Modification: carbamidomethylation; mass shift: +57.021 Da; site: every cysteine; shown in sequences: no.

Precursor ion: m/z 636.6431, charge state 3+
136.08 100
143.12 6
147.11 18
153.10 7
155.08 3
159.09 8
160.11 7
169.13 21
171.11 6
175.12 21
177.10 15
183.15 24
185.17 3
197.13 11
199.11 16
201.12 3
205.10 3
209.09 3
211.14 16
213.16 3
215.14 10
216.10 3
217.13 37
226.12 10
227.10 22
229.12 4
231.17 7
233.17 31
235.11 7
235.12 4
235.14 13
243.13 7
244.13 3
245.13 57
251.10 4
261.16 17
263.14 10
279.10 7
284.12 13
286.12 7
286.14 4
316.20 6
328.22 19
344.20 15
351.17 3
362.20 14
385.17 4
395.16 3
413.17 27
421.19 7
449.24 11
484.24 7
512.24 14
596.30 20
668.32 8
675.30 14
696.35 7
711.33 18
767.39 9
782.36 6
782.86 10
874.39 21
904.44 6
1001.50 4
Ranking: {"LFPEGEVYVYDFSTNK": "90%"}
Modifications: none | Molecular formula: C90H126N18O28 | Error: +4.5 ppm | Explained intensity: 41% | Protein's organism: Vibrio anguillarum | Measured neutral mass: 1906.907 Da | Order not shown by the fragments: L1-F2, P3-V9, T14-N15
Ions assigned: imm. Y at 136.08, y1 at 147.11, a2 at 233.17, y2-NH3 at 244.13, b2 at 261.16, internal PEG at 284.12, internal GEV at 286.14, y3-H2O at 344.20, y3 at 362.20, internal PEGE at 413.17, y4 at 449.24, internal PEGEV at 512.24, y5 at 596.30, internal PEGEVY at 675.30, y6 at 711.33, y7 at 874.39

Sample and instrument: The sample originates from Vibrio anguillarum. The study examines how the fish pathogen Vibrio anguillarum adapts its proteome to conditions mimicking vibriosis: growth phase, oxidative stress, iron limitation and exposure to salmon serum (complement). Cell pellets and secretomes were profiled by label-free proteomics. Digestion was done with trypsin. Spectra were acquired by HCD fragmentation; the instrument was Q Exactive.